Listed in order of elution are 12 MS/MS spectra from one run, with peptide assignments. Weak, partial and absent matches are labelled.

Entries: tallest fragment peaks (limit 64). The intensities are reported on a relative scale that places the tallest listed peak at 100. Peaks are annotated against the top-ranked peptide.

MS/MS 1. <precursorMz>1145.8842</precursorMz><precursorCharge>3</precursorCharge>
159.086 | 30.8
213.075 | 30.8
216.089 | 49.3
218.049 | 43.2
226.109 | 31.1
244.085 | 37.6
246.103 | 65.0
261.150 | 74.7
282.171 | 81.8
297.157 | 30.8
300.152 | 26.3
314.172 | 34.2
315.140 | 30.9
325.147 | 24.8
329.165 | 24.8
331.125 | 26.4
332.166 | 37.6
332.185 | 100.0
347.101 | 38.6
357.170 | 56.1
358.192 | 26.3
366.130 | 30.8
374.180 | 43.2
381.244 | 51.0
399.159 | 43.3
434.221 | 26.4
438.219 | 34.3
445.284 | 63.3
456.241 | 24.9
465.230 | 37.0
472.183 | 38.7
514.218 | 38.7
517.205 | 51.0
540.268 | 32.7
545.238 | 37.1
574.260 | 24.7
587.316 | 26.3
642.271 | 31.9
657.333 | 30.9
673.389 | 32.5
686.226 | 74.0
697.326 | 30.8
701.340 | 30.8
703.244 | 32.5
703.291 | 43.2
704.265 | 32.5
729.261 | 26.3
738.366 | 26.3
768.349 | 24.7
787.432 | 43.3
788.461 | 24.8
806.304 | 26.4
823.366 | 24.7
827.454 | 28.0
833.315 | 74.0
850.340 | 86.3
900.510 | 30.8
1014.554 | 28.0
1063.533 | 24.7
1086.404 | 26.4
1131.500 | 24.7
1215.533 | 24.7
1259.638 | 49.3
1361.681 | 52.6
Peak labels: 445.284 is y_4, 673.389 is y_6, 787.432 is y_7, 900.510 is y_8, 1014.554 is y_9, 1259.638 is y_11, 357.170 is b_3, 517.205 is b_4, 850.340 is b_7, 1131.500 is b_10
Suggested sequence: (cam)-GELC(cam)GEFPLAVWQTGSGTQTNMNLNEVIANK (very low)
Precursor neutral mass: 3434.631 Da

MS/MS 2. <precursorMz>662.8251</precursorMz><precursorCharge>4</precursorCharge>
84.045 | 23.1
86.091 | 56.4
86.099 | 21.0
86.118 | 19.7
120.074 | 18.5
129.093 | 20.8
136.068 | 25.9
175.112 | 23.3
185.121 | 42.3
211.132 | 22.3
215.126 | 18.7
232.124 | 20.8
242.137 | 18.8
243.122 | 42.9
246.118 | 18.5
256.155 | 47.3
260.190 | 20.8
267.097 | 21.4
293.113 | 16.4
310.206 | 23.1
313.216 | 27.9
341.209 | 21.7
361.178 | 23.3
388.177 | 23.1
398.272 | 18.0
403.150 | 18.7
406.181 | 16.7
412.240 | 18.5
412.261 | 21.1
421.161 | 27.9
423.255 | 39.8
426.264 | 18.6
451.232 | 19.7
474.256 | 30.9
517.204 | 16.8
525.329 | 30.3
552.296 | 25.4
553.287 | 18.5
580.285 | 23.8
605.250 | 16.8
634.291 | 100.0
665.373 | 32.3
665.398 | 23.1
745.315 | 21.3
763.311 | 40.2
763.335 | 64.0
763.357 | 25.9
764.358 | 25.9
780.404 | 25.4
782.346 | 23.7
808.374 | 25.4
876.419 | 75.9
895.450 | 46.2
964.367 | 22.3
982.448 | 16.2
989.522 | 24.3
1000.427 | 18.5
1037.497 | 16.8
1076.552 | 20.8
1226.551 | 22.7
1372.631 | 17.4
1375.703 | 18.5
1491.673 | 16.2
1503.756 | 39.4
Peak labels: 260.190 is y_2, 423.255 is y_3, 552.296 is y_4, 665.398 is y_5, 780.404 is y_6, 895.450 is y_7, 982.448 is y_8, 1372.631 is y_11, 426.264 is b_5, 525.329 is b_6, 1226.551 is y_10-NH3, 1491.673 is y_12-H2O, 782.346 is y_13-NH3++, 398.272 is a_5, 86.099 is imm(L/I)
Suggested sequence: LAALGVVDSEIAHEFNSN(deam)DLEYLK (moderate); or LAALGVVDSEIAHEFN(deam)SNDLEYLK (very low)
The doubt is over which residue is modified.
Source protein: Isoleucine--tRNA ligase (ileS, A0AAX0RJK4)
Precursor neutral mass: 2647.271 Da

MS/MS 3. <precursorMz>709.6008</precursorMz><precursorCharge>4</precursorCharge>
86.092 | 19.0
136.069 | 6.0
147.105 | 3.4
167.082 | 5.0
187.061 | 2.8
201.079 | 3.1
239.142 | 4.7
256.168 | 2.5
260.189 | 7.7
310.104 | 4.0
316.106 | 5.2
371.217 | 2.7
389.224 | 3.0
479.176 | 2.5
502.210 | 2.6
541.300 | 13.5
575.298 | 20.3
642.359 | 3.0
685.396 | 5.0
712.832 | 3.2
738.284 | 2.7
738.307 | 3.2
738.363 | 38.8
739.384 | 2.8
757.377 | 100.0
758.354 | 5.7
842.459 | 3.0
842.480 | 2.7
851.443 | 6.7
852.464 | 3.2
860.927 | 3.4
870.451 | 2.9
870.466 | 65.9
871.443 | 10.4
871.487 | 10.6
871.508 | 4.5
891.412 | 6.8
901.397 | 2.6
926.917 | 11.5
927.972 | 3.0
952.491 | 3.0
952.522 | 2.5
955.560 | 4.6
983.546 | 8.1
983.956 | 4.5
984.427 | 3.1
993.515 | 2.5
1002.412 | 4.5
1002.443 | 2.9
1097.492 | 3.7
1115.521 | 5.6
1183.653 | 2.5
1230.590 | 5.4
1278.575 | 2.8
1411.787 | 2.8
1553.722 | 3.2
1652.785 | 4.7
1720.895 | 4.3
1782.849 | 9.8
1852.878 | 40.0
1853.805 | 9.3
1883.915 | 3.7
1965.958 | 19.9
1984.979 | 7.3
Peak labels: 575.298 is y_5, 738.363 is y_6, 851.443 is y_7, 952.491 is y_8, 1230.590 is y_10, 712.832 is y_11++, 1553.722 is y_12, 1652.785 is y_13, 891.412 is y_14++, 1852.878 is y_15, 926.917 is y_15++, 1965.958 is y_16, 541.300 is b_5, 642.359 is b_6, 757.377 is b_7, 870.466 is b_8, 983.546 is b_9, 1183.653 is b_11, 860.927 is b_15++, 1883.915 is b_16, 1984.979 is b_17, 739.384 is b_7-H2O, 852.464 is b_8-H2O, 955.560 is a_9, 479.176 is int(YGEE)
Suggested sequence: VRLGDTDLIAEVEH(cam)DYTIYGEELK (high)
Precursor mass error: -8.2 ppm
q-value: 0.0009
Source protein: Urease subunit beta (ureB, P69996)
Precursor neutral mass: 2834.374 Da

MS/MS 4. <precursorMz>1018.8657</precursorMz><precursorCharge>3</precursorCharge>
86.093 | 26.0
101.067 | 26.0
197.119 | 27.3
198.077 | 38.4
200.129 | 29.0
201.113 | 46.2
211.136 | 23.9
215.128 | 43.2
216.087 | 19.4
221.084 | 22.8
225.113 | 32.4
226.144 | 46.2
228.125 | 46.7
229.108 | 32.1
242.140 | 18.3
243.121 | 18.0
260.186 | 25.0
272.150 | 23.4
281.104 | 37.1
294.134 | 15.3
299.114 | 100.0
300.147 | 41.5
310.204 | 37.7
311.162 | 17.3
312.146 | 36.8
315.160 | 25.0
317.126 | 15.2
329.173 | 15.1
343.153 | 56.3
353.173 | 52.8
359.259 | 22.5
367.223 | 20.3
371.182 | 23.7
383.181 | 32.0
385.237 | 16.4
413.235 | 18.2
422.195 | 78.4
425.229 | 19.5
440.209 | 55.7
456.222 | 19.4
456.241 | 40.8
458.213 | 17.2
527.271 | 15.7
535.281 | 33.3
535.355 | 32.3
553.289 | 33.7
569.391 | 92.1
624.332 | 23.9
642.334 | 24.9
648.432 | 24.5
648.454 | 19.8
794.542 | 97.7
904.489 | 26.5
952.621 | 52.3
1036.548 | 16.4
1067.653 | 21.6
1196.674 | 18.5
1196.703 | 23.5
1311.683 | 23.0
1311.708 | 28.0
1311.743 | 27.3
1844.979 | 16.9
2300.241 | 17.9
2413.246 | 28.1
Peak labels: 359.259 is y_3, 569.391 is y_5, 794.542 is y_7, 952.621 is y_9, 1067.653 is y_10, 1196.703 is y_11, 1311.708 is y_12, 1036.548 is y_19++, 2413.246 is y_22, 642.334 is b_6, 440.209 is b_4-H2O, 553.289 is b_5-H2O, 624.332 is b_6-H2O, 413.235 is int(LALD), 456.241 is int(LDIN), 535.355 is int(PKPIV)
Suggested sequence: ELQSLALDINIFGDDVDEDGTPKPIVIK (low)
Precursor neutral mass: 3053.575 Da

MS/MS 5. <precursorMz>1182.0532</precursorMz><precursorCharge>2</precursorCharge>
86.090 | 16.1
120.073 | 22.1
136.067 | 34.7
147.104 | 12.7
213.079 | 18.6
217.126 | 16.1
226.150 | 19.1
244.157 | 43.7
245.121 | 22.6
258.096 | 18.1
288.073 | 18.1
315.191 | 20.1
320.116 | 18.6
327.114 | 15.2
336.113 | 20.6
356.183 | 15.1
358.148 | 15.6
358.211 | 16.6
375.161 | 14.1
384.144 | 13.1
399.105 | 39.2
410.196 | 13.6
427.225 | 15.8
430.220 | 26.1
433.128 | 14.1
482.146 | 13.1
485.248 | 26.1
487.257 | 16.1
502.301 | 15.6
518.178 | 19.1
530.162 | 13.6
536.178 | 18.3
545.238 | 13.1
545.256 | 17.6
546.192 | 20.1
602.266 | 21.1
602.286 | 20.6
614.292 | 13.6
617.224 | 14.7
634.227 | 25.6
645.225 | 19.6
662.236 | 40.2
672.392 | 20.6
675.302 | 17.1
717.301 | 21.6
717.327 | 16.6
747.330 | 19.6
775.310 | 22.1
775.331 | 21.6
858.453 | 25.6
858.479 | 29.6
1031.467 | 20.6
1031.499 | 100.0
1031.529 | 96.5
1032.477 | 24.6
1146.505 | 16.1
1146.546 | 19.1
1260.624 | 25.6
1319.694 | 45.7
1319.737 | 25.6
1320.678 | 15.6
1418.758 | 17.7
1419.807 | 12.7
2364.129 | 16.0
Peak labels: 545.256 is y_5, 1031.499 is y_9, 1146.546 is y_10, 662.236 is b_6, 775.331 is b_7, 482.146 is b_5-NH3, 645.225 is b_6-NH3, 747.330 is a_7
Suggested sequence: DPNN(deam)GYISLEIDPFLEDDAPK (low); or DPN(deam)NGYISLEIDPFLEDDAPK (very low)
The doubt is over which residue is modified.
Precursor neutral mass: 2362.092 Da

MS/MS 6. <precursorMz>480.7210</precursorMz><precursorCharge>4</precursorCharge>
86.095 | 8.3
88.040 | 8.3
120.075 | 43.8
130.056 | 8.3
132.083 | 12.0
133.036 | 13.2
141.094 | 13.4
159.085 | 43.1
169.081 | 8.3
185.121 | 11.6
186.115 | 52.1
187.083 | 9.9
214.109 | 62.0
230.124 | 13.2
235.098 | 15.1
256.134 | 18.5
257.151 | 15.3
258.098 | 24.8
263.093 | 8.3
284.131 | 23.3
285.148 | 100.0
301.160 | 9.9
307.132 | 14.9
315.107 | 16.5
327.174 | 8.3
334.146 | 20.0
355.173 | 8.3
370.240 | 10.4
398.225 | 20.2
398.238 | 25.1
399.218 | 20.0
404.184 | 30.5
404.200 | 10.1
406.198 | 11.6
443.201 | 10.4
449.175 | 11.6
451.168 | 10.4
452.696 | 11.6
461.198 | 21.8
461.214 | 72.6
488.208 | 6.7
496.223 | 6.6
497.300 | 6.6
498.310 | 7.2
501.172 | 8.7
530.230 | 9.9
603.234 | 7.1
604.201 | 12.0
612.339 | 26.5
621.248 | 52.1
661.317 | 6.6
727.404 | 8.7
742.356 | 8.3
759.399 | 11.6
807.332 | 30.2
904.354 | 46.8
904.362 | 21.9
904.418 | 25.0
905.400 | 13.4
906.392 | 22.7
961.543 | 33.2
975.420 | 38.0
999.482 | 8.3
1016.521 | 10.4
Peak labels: 404.200 is y_3, 461.214 is y_4, 621.248 is y_5, 807.332 is y_6, 452.696 is y_7++, 975.420 is y_8, 488.208 is y_8++, 398.238 is b_4, 497.300 is b_5, 612.339 is b_6, 759.399 is b_7, 1016.521 is b_9, 86.095 is imm(L/I), 88.040 is imm(D)
Suggested sequence: (cam)-GVALVDFWAPWC(cam)GPC(cam)K (moderate)
Precursor neutral mass: 1918.855 Da

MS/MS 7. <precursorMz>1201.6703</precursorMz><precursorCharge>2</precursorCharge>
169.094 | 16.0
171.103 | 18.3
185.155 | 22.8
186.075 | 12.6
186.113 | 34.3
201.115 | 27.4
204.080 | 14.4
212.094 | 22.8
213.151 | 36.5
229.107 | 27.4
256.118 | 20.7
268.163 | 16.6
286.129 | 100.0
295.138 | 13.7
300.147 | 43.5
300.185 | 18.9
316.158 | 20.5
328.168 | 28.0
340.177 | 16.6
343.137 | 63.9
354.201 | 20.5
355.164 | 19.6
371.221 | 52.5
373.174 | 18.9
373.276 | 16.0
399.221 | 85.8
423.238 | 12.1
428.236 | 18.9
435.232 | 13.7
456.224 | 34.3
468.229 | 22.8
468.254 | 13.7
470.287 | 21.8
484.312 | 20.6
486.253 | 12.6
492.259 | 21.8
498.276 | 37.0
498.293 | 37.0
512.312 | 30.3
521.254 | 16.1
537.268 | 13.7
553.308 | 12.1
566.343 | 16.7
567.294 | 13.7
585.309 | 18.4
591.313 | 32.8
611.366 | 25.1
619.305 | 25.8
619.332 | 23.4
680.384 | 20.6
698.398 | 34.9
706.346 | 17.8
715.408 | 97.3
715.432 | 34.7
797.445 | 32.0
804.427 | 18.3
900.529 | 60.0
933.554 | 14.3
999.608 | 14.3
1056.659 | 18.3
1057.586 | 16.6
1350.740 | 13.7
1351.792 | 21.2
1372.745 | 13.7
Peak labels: 373.276 is y_3, 715.408 is y_6, 900.529 is y_7, 999.608 is y_8, 1350.740 is y_11, 399.221 is b_4, 498.293 is b_5, 611.366 is b_6, 797.445 is b_7, 698.398 is y_6-NH3, 371.221 is a_4, 343.137 is int(PNM), 456.224 is int(PNMI)
Suggested sequence: VADLVLWSPAFFGVK(cam)PNMIIK (low)
Precursor neutral mass: 2401.326 Da

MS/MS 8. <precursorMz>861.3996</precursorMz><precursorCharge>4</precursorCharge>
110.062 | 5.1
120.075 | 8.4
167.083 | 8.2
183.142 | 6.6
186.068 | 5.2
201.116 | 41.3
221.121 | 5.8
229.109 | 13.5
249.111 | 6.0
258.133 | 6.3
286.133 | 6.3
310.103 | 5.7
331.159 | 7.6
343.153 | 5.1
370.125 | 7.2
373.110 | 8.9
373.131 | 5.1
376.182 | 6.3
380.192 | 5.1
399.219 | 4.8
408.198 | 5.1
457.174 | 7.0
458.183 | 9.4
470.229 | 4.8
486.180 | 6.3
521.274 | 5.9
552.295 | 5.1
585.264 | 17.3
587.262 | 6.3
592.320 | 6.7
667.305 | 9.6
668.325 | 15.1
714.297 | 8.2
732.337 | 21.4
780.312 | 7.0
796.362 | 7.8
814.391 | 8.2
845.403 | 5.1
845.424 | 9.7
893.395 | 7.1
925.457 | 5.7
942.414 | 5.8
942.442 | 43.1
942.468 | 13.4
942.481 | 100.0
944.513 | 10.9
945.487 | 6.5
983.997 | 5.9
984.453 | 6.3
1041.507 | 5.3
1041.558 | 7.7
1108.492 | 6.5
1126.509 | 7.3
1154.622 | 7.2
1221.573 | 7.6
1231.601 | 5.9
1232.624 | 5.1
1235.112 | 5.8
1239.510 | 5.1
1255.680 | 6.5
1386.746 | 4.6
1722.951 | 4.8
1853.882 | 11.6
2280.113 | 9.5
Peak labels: 585.264 is y_4, 732.337 is y_5, 845.424 is y_6, 942.468 is y_7, 521.274 is y_8++, 1154.622 is y_9, 1255.680 is y_10, 376.182 is b_3, 925.457 is y_7-NH3, 1853.882 is y_15-H2O
Suggested sequence: DIFTNNDC(cam)AIGNVHPC(cam)DIMTLVPIFH(cam)DEK (very low); or DIFTNNDC(cam)AIGNVHPC(cam)DIMTLVPIFHDE(cam)K (very low); or DIFTNNDC(cam)AIGNVHPC(cam)DIMTLVPIFHD(cam)EK (very low)
The doubt is over which residue is modified.
Precursor neutral mass: 3441.569 Da

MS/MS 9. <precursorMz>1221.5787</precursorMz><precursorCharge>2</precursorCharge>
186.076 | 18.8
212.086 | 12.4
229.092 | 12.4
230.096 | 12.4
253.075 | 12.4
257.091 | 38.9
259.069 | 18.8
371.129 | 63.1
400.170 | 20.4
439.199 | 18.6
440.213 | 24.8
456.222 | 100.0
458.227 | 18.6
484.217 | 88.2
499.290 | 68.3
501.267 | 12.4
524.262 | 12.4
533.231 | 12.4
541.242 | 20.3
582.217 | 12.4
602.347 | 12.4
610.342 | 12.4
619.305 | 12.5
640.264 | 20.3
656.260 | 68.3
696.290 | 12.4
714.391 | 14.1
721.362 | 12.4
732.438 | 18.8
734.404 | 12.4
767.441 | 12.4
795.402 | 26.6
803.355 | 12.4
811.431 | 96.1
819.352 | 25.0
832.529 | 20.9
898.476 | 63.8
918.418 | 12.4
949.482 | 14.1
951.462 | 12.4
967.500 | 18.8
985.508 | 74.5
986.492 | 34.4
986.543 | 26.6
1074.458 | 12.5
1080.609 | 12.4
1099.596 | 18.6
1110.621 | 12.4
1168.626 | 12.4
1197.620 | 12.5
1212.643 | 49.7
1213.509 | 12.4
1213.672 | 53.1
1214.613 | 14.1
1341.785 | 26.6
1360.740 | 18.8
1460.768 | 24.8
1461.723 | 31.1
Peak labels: 499.290 is y_4, 714.391 is y_6, 811.431 is y_7, 898.476 is y_8, 985.508 is y_9, 1212.643 is y_11, 1460.768 is y_13, 951.462 is y_16++, 257.091 is b_2, 484.217 is b_4, 541.242 is b_5, 656.260 is b_6, 967.500 is y_9-H2O, 1213.509 is b_10-NH3
Suggested sequence: C(pyrocam)LNIGDYYTFNLSSPNTPNLR (moderate)
Precursor neutral mass: 2441.143 Da

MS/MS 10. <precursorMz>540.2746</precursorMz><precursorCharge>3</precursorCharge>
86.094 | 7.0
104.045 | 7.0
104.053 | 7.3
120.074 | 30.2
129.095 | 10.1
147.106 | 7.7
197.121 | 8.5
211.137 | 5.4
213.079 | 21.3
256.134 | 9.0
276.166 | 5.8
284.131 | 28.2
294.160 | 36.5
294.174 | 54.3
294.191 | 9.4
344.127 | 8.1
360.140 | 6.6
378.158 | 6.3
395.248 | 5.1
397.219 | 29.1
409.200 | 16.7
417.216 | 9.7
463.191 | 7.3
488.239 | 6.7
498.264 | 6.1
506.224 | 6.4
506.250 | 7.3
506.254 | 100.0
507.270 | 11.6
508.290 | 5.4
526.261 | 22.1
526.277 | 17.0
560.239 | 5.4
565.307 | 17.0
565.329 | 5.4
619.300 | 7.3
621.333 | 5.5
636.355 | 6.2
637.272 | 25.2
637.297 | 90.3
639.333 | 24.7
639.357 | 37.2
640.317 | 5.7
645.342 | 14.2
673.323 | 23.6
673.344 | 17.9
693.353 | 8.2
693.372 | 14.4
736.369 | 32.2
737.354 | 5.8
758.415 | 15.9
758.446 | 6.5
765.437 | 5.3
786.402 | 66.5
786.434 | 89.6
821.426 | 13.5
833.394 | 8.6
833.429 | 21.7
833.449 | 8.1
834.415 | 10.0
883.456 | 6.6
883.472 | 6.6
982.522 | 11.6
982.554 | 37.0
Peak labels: 409.200 is y_3, 506.254 is y_4, 637.297 is y_5, 736.369 is y_6, 833.429 is y_7, 417.216 is y_7++, 397.219 is b_3, 639.357 is b_5, 786.434 is b_6, 883.472 is b_7, 982.554 is b_8, 619.300 is y_5-H2O, 621.333 is b_5-H2O, 344.127 is int(MPD), 86.094 is imm(L/I), 104.053 is imm(M)
Suggested sequence: IPWIEFPVMPDFK (moderate)
Precursor neutral mass: 1617.802 Da

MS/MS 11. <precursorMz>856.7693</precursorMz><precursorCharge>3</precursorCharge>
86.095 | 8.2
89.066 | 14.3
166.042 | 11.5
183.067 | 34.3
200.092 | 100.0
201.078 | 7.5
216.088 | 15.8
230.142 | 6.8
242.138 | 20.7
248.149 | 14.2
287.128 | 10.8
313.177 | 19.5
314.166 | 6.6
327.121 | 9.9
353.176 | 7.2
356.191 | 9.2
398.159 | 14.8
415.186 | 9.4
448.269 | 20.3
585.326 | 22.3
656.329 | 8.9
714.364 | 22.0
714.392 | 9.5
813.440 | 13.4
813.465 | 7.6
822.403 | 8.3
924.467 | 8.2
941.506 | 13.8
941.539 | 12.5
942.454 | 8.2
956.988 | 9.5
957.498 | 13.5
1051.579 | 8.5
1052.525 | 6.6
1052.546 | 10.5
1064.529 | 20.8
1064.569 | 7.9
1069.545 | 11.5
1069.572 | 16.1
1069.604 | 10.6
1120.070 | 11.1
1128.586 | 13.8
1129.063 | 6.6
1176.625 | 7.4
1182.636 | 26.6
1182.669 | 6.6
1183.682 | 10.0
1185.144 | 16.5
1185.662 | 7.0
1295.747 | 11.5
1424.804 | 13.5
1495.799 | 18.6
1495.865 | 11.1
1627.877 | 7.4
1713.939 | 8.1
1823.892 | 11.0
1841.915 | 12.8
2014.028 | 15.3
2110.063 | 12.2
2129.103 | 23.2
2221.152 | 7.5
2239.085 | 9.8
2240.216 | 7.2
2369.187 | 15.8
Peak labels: 448.269 is y_4, 585.326 is y_5, 714.392 is y_6, 813.440 is y_7, 941.506 is y_8, 1069.572 is y_9, 1182.636 is y_10, 1295.747 is y_11, 1495.799 is y_13, 1841.915 is y_16, 956.988 is y_17++, 2014.028 is y_18, 1064.529 is y_19++, 1128.586 is y_20++, 2369.187 is y_21, 656.329 is b_6, 942.454 is b_9, 1052.546 is y_9-NH3, 1823.892 is y_16-H2O, 2110.063 is y_19-H2O, 2239.085 is y_20-NH3, 1120.070 is y_20-NH3++, 924.467 is b_9-H2O, 1052.525 is b_19-NH3++, 314.166 is int(AEL), 356.191 is int(LQN), 86.095 is imm(L/I), 957.498 is y_17++ isotope
Suggested sequence: AQLQNTAQSMAELLQQVEHSITK (moderate)
Precursor neutral mass: 2567.286 Da

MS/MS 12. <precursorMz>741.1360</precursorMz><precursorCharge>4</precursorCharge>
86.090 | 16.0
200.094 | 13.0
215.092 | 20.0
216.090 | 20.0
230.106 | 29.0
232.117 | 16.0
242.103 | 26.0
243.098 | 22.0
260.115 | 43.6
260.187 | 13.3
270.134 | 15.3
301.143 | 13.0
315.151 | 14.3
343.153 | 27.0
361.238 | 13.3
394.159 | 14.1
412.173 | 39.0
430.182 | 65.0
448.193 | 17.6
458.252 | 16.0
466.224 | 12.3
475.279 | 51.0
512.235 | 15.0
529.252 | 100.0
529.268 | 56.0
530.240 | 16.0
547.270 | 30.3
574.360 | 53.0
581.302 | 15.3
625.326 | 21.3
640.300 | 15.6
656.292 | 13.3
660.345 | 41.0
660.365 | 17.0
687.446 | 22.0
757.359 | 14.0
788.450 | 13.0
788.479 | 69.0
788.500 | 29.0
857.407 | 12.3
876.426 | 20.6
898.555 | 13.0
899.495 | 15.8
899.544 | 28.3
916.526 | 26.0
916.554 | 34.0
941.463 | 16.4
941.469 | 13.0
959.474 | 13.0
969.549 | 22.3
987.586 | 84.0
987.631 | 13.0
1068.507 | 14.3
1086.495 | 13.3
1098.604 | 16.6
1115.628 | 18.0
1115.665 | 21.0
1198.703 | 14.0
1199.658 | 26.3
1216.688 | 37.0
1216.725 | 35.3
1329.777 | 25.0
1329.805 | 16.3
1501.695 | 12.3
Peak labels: 361.238 is y_3, 475.279 is y_4, 574.360 is y_5, 687.446 is y_6, 788.479 is y_7, 916.554 is y_8, 987.586 is y_9, 1115.628 is y_10, 1216.688 is y_11, 1329.777 is y_12, 547.270 is b_5, 660.365 is b_6, 876.426 is b_8, 1098.604 is y_10-NH3, 1198.703 is y_11-H2O, 1199.658 is y_11-NH3, 529.268 is b_5-H2O, 757.359 is b_7-H2O, 959.474 is b_9-H2O, 1501.695 is b_14-H2O
Suggested sequence: (cam)-TTTSVIDTTNDAQNLLTQAQTIVNTLK (moderate)
Precursor neutral mass: 2960.515 Da

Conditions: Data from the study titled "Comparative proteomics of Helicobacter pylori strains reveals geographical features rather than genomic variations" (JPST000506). Cleavage enzyme: trypsin.